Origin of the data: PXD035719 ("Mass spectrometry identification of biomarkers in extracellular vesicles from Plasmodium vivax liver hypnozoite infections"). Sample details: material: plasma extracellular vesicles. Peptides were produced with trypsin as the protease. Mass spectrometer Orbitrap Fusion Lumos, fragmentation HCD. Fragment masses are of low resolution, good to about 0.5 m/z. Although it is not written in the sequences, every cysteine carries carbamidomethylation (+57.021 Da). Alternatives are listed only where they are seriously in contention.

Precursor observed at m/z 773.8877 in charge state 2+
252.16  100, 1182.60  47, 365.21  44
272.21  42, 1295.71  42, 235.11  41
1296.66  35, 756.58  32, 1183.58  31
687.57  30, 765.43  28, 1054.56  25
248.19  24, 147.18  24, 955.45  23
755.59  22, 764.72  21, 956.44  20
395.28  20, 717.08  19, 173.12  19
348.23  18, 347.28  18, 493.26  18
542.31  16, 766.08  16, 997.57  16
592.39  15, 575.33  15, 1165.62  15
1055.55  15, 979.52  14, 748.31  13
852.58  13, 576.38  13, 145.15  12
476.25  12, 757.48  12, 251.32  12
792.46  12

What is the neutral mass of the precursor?
Result 1545.761 Da; calc: (m/z − 1.00728) × 2.

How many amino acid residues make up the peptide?
Its length is 12 residues.

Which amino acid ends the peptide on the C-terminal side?
Lysine, symbol K.

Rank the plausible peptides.
NHLQVYSYFFTK
Confidence: confident, 99%

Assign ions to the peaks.
147.18 y1; 235.11 b2-NH3; 248.19 y2; 252.16 b2; 347.28 b3-H2O; 348.23 b3-NH3; 365.21 b3; 395.28 y3; 476.25 b4-NH3; 493.26 b4; 542.31 y4; 575.33 b5-NH3; 592.39 b5; 717.08 y11(2+); 764.72 parent-H2O(2+); 792.46 y6; 955.45 y7; 1054.56 y8; 1055.55 y8 M+1; 1165.62 y9-NH3; 1182.60 y9; 1183.58 y9 M+1; 1295.71 y10; 1296.66 y10 M+1

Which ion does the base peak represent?
The m/z 252.16 peak is b2, meaning the first 2 residues (NH), charge 1+.

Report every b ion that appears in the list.
b2, b3, b4 and b5.

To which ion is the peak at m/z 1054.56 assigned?
m/z 1054.56, ion y8, the last 8 residues (VYSYFFTK), charge 1+.

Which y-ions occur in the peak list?
y1, y2, y3, y4, y6, y7, y8, y9, y10 and y11.